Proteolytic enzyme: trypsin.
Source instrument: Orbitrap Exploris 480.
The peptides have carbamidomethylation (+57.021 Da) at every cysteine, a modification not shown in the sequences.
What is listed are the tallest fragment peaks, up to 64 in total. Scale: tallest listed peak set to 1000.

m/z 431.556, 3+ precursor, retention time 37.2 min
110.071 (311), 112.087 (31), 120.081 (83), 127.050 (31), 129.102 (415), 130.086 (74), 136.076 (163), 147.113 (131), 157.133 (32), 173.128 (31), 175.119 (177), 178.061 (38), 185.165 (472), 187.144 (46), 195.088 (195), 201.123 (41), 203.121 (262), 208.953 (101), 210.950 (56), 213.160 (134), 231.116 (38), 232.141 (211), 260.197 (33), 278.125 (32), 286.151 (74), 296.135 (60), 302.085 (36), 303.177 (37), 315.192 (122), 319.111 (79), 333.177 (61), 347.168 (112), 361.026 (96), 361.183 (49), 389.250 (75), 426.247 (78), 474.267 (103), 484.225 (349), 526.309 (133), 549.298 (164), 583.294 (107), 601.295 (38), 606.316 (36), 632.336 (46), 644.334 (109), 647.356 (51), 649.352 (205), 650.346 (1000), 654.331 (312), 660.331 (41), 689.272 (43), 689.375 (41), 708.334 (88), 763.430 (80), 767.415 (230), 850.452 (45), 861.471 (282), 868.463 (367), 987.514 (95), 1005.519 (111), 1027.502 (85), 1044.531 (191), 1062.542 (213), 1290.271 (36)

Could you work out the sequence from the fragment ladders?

Given a precursor m/z of 431.556 and a charge of 3+, the neutral mass equals 1291.646 Da.

y ladder, starting at 19.018 for water plus a proton, read from the C-terminus:
y1 175.119: +156.101 = R
y2 232.141: +57.022 = G
y3 347.168: +115.027 = D
y4 484.225: +137.057 = H
y5 583.294: +99.069 = V
y6 654.331: +71.037 = A
y7 767.415: +113.084 = L/I
y8 868.463: +101.048 = T
y9 1005.519: +137.056 = H
y10 1062.542: +57.023 = G
From the last y ion to the whole peptide (MH+): 230.11 = possibly M + V (order not shown)

Together the steps give {230.11}GHTLAVHDGR, with each open stretch written as its mass. I and L are not distinguished.

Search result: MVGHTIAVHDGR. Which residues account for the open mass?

- MV: calculated 230.109, observed 230.11
The whole peptide comes to 1291.646 Da, against 1291.646 measured.

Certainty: 99%
Peak annotations: immonium H (110.07), immonium R-NH3 (112.09), y(1)+ (175.12), a(2)+ (203.12), b(2)+ (231.12), y(2)+ (232.14), GHT-H2O internal (278.13), GHT internal (296.14), y(3)+ (347.17), y(4)+ (484.23), y(5)+ (583.29), y(6)+ (654.33), y(7)+ (767.42), y(8)-H2O+ (850.45), y(8)+ (868.46), y(9)-H2O+ (987.51), y(9)+ (1005.52), y(10)-H2O+ (1044.53), y(10)+ (1062.54)